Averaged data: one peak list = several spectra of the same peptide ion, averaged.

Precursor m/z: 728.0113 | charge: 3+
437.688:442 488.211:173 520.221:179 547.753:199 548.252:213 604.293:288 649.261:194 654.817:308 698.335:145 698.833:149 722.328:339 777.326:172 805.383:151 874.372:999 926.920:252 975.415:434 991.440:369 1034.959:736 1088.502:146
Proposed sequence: ISENEDVGHLITPQEAC[Carbamidomethyl]NR (prob. 99%)
Chemical formula: C89H144N28O34S
Theoretical neutral mass: 2181.0120 Da
Backbone bonds with an ion: 11 of 18
Fragment annotation: y7 874.37; y18(2+) 1034.96; y7(2+) 437.69; y8 975.42; y17(2+) 991.44; precursor-NH3(3+) 722.33; b12(2+) 654.82; b11(2+) 604.29; y16(2+) 926.92; b10(2+) M+1 548.25; b10(2+) 547.75; y5 649.26; y4 520.22; y8(2+) 488.21; y6 777.33; y14(2+) 805.38; y12(2+) M+1 698.83; y9 1088.50; y12(2+) 698.34

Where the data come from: Organism(s): Zea mays. Fragmentation type: CID.